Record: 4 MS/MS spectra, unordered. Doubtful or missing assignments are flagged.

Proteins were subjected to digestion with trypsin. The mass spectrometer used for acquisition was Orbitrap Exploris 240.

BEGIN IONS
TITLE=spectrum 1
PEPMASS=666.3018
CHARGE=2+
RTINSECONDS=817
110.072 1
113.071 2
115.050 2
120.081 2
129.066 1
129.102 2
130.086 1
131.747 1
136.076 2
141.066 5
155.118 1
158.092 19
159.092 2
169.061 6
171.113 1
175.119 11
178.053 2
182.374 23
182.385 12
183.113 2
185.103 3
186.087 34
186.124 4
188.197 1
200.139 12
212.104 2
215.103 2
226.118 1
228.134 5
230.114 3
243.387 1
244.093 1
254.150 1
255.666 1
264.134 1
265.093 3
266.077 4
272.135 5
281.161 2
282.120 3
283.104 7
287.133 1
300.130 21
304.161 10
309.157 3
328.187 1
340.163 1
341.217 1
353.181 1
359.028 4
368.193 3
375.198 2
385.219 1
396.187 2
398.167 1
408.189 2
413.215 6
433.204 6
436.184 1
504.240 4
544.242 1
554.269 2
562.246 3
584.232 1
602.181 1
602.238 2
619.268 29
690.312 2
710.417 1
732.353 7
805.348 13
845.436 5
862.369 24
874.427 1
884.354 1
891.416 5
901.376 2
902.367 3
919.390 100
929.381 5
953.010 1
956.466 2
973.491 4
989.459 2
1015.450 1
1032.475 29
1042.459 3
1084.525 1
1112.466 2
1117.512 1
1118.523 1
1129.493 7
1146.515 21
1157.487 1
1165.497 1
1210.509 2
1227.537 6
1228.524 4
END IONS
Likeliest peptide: NANLGGWGEEER
How sure: 0.99
Error: -0.9 ppm
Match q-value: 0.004
Measured neutral mass: 1330.589 Da
Order taken from the database: N1-A2
Explained peaks:
| m/z | ion |
|---|---|
| 175.119 | y1 |
| 304.161 | y2 |
| 433.204 | y3 |
| 562.246 | y4 |
| 619.268 | y5 |
| 805.348 | y6 |
| 862.369 | y7 |
| 919.390 | y8 |
| 1032.475 | y9 |
| 1146.515 | y10 |
| 186.087 | b2 |
| 300.130 | b3 |
| 413.215 | b4 |
| 1157.487 | b11 |
| 287.133 | y2-NH3 |
| 544.242 | y4-H2O |
| 602.238 | y5-NH3 |
| 901.376 | y8-H2O |
| 902.367 | y8-NH3 |
| 1015.450 | y9-NH3 |
| 1129.493 | y10-NH3 |
| 169.061 | b2-NH3 |
| 282.120 | b3-H2O |
| 283.104 | b3-NH3 |
| 396.187 | b4-NH3 |
| 158.092 | a2 |
| 272.135 | a3 |
| 385.219 | a4 |
| 115.050 | int. GG |
| 171.113 | int. LG |
| 200.139 | int. NL-CO |
| 228.134 | int. NL |
| 159.092 | imm. W |

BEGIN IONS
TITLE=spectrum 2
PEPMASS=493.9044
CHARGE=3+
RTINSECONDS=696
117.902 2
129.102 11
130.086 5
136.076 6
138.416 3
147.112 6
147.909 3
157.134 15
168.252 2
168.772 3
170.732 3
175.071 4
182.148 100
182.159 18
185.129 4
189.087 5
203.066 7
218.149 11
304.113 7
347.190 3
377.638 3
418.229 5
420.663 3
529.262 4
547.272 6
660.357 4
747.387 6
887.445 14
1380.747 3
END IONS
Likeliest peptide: ALDSM(+15.99)QASLEAEAK
How sure: 0.99
Error: -0.6 ppm
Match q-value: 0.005
Measured neutral mass: 1478.691 Da
Order taken from the database: A1-L2, D3-A7
Explained peaks:
| m/z | ion |
|---|---|
| 147.112 | y1 |
| 218.149 | y2 |
| 347.190 | y3 |
| 418.229 | y4 |
| 547.272 | y5 |
| 660.357 | y6 |
| 747.387 | y7 |
| 185.129 | b2 |
| 129.102 | y1-H2O |
| 130.086 | y1-NH3 |
| 529.262 | y5-H2O |
| 157.134 | a2 |

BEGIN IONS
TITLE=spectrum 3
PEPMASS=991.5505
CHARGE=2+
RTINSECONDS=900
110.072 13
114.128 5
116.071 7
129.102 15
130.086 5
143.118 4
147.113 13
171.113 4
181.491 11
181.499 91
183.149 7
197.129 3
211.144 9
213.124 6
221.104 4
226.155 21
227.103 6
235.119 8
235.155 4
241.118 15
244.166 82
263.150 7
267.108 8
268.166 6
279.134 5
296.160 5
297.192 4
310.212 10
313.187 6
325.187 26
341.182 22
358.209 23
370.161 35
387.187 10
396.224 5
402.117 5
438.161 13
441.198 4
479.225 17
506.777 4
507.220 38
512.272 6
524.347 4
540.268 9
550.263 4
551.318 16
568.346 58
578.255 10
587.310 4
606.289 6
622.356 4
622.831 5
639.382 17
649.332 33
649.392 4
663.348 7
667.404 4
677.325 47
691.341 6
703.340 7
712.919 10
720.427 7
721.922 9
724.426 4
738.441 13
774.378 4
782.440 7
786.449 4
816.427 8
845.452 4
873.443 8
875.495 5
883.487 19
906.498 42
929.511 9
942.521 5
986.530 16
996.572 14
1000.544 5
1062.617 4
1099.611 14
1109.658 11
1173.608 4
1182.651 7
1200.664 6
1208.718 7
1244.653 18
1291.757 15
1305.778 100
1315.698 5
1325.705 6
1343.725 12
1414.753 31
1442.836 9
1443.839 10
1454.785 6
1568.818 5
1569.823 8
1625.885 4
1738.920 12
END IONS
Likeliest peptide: IAPEEHPILLTEAPLNPK
How sure: 0.99
Error: -1.0 ppm
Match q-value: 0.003
Measured neutral mass: 1981.086 Da
Order taken from the database: I1-E4, L10-E12, P14-L15
Explained peaks:
| m/z | ion |
|---|---|
| 147.113 | y1 |
| 244.166 | y2 |
| 358.209 | y3 |
| 568.346 | y5 |
| 639.382 | y6 |
| 1208.718 | y11 |
| 1305.778 | y12 |
| 1442.836 | y13 |
| 721.922 | y13^2 |
| 786.449 | y14^2 |
| 540.268 | b5 |
| 677.325 | b6 |
| 774.378 | b7 |
| 1000.544 | b9 |
| 1343.725 | b12 |
| 1414.753 | b13 |
| 129.102 | y1-H2O |
| 130.086 | y1-NH3 |
| 226.155 | y2-H2O |
| 341.182 | y3-NH3 |
| 551.318 | y5-NH3 |
| 622.356 | y6-NH3 |
| 712.919 | y13-H2O^2 |
| 1325.705 | b12-H2O |
| 512.272 | a5 |
| 649.332 | a6 |
| 325.187 | int. PLN |
| 396.224 | int. APLN |
| 667.404 | int. PILLTE |
| 703.340 | int. PEEHPI |
| 110.072 | imm. H |
| 1443.839 | y13 M+1 |

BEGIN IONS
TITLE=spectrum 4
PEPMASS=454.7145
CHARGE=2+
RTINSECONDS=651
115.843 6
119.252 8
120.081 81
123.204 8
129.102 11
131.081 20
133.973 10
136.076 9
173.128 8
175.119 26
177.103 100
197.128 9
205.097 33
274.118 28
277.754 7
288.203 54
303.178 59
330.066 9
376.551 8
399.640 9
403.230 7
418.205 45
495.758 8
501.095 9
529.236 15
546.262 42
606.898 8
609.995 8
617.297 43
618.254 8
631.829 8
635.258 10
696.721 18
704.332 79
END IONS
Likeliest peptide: unknown
Measured neutral mass: 907.414 Da